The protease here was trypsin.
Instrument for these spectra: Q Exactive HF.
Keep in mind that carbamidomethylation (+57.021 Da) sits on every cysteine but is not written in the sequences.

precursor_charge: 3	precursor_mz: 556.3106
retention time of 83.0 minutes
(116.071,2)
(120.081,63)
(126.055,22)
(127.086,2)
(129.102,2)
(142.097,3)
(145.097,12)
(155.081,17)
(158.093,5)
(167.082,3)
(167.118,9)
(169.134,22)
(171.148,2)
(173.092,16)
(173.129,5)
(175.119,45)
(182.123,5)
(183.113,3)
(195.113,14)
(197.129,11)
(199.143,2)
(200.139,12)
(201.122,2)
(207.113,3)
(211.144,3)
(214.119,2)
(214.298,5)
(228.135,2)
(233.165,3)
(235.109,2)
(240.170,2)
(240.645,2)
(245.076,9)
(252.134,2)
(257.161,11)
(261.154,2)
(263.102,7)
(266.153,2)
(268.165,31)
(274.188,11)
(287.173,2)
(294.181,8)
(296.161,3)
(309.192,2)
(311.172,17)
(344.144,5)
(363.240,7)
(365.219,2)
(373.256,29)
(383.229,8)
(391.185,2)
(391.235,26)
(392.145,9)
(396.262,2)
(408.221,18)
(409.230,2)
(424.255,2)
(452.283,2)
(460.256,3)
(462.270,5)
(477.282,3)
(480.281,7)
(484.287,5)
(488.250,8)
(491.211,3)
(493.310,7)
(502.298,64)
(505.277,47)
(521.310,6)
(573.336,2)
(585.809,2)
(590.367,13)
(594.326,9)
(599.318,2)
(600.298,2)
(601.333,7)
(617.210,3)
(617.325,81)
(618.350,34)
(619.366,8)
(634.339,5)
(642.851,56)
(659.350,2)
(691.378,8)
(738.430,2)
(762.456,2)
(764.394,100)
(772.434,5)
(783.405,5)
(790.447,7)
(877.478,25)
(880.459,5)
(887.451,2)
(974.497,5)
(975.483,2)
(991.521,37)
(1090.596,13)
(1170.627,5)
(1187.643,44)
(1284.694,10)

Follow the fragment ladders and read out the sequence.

Precursor (3+) at m/z 556.3106: neutral mass 1665.910 Da.

y ladder as read from the C-terminus, with water plus a proton (19.018) as the base:
y1 175.119: +156.101 = R
y2 274.188: +99.069 = V
y3 373.256: +99.068 = V
y4 502.298: +129.042 = E
y5 617.325: +115.027 = D
y6 764.394: +147.069 = F
y7 877.478: +113.084 = L/I
y8 991.521: +114.043 = N
y9 1090.596: +99.075 = V
y10 1187.643: +97.047 = P
y11 1284.694: +97.051 = P
Beyond the last y ion, up to the whole peptide (MH+): 382.22 = residues left unassigned

Here is the b series, read from the N-terminus and starting from a proton (1.007):
b2 173.092: +172.085 = a gap that may be A + T (this step gives no order)
b4 383.229: +210.137 = a gap that may be L/I + P (this step gives no order)
b5 480.281: +97.052 = P
b ion 790.447: +310.166 = residues left unassigned

That gives (172.085 Da)(210.137 Da)PPVNLFDEVVR; these steps do not settle the rest. Any L could be I.

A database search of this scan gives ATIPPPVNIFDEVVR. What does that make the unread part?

- AT: calculated 172.085, observed 172.085
- IP: calculated 210.137, observed 210.137
Its calculated mass is 1665.909 Da, and the precursor gives 1665.910.

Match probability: 99%
Fragment ions: 120.081 F immonium, 145.097 a2, 155.081 b2-18, 158.093 y1-17, 167.118 PP-28 internal, 169.134 PV-28 internal, 171.148 VV-28 internal, 173.092 b2, 175.119 y1, 195.113 PP internal, 197.129 PV internal, 199.143 VV internal, 200.139 NI-28 internal, 211.144 IP internal, 214.119 VN internal, 228.135 NI internal, 235.109 FD-28 internal, 245.076 DE internal, 257.161 y2-17, 263.102 FD internal, 268.165 b3-18, 274.188 y2, 294.181 PPV internal, 311.172 PVN internal, 344.144 DEV internal, 365.219 b4-18, 373.256 y3, 383.229 b4, 391.235 PPPV internal, 392.145 FDE internal, 408.221 PPVN internal, 424.255 PVNI internal, 452.283 a5, 462.270 b5-18, 480.281 b5, 484.287 y4-18, 491.211 FDEV internal, 502.298 y4, 505.277 PPPVN internal, 521.310 PPVNI internal, 585.809 y10-17^2, 594.326 y10^2, 599.318 y5-18, 600.298 y5-17, 617.325 y5, 634.339 y11-17^2, 642.851 y11^2, 691.378 y12^2, 762.456 a8, 764.394 y6, 772.434 b8-18, 790.447 b8, 877.478 y7, 974.497 y8-17, 991.521 y8, 1090.596 y9, 1187.643 y10, 1284.694 y11